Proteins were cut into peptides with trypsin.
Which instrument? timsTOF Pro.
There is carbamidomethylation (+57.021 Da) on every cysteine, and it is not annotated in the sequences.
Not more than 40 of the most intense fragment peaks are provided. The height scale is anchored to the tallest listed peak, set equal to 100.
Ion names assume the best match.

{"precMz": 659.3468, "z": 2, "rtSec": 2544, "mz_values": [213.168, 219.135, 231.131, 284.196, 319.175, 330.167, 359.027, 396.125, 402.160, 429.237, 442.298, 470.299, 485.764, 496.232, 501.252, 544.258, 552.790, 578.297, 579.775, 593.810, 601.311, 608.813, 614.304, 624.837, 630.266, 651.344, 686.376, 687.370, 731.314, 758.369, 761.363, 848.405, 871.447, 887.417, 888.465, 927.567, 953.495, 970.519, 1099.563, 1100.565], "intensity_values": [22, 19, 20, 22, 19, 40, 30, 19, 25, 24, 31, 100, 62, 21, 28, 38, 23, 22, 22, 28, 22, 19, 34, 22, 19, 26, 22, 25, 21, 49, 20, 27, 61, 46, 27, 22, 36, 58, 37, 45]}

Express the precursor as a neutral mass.
Applying (m/z − 1.00728) × 2 yields 1316.679 Da.

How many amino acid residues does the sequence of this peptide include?
Its length is 13 residues.

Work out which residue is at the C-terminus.
V (valine).

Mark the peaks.
219.135 y2 +TV | 761.363 y7 | 848.405 y8 +S | 470.299 b5 | 686.376 b7 +SE | 871.447 b9 +GQ | 970.519 b10 +V | 1099.563 b11 +E | 330.167 y3-18 | 429.237 y4-18 | 614.304 y6-18 | 953.495 b10-17 | 402.160 int SEGQ | 1100.565 b11 isotope

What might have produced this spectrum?
IVSGISEGQVETV
Probability: 0.99

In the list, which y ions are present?
y2, y7 and y8.